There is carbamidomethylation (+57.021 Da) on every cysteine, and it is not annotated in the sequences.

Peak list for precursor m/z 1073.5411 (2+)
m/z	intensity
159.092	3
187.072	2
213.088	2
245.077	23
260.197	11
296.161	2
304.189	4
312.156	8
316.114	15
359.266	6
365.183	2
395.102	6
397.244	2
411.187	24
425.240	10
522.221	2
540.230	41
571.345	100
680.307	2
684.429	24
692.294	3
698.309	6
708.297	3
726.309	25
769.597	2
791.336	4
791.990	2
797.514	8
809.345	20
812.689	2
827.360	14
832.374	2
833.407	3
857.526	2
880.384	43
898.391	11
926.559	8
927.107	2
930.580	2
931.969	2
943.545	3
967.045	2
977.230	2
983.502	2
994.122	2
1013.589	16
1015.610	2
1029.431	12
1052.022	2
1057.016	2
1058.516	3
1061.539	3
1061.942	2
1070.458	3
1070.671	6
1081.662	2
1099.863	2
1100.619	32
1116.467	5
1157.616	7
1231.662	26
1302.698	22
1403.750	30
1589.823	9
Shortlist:
1. QLADEWTAMSSELLPDVLK (prob. 99%)
Mods: none; Calculated monoisotopic mass: 2145.0664 Da; Bonds covered: 12 of 18; From protein: Slr1800 protein (slr1800, P72814); Location: 159-177; Observed mass: 2145.068 Da; Order taken from the database: Q1-E5, P15-D16, L18-K19
Ion assignments:
- W immonium, 159.092
- int AD, 187.072
- int PD, 213.088
- int DE, 245.077
- y2, 260.197
- b3-NH3, 296.161
- int PDV, 312.156
- int ADE, 316.114
- y3, 359.266
- b4-NH3, 411.187
- int LPDV, 425.240
- b5-NH3, 540.230
- y5, 571.345
- y6, 684.429
- b6-NH3, 726.309
- y7, 797.514
- b7-NH3, 827.360
- b8-NH3, 898.391
- y8, 926.559
- y9, 1013.589
- b9-NH3, 1029.431
- y10, 1100.619
- b10-NH3, 1116.467
- y11, 1231.662
- y12, 1302.698
- y13, 1403.750
- y14, 1589.823

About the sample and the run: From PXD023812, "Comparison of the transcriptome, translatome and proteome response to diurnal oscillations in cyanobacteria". Organism(s): Synechocystis sp. PCC 6803 substr. GT-I. Recorded for this sample: strain: PCC 6803 substrain GT-I; material: cells; medium: BG-11; setting: turbidostat photobioreactor, artificial day-night light regime, 7% CO2. The enzyme used for digestion was trypsin. MS instrument: Q Exactive HF | fragmentation: HCD.